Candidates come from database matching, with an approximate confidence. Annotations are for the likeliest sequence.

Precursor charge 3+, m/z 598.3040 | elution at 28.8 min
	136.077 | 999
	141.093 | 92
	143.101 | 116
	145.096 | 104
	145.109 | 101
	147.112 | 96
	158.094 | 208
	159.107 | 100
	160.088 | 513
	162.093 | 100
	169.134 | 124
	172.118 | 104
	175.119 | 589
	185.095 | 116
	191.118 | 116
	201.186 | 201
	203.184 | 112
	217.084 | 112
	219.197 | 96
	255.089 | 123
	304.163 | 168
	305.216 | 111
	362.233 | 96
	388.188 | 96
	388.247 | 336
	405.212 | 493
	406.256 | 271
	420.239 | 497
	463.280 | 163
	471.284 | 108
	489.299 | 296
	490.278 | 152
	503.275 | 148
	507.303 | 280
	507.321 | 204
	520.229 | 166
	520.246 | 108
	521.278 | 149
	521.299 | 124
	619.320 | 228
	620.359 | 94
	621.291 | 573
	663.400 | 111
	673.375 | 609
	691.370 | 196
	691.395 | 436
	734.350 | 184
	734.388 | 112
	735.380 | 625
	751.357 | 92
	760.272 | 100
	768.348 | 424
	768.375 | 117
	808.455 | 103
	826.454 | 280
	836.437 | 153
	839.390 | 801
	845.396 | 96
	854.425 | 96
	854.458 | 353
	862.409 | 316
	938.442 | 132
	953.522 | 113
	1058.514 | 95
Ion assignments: 175.119: y1 | 490.278: y4 | 619.320: y5 | 734.350: y6 | 862.409: y7 | 1058.514: y9 | 420.239: b1 | 521.278: b2 | 620.359: b3 | 735.380: b4 | 158.094: y1-NH3 | 503.275: b2-H2O
Ranking:
1. [iTRAQ8plex]-DTVDPVQDEMLAR (prob. 99%)
Mods: an iTRAQ 8-plex tag on the N-terminus | Molecular formula: C68[13C]7H125N20[15N]O27S | Intensity explained: 23% | Backbone bonds with an ion: 9 of 12 | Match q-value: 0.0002 | Protein's organism: Mus musculus | Neutral mass: 1791.890 Da | Order not shown by the fragments: P5-V6, M10-A12

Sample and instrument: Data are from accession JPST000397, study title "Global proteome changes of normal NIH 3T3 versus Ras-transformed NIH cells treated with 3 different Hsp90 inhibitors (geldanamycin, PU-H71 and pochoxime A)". The sample is from Mus musculus. Experimental condition: material: cultured fibroblast cells; time: 24 h treatment; medium: DMEM with 10% fetal bovine serum; mixed in run: normal NIH-3T3 and Ras-transformed NIH-3T3 cells treated with vehicle (DMSO), geldanamycin, PU-H71 or pochoxime A. Protease used: trypsin. MS used: TripleTOF 5600.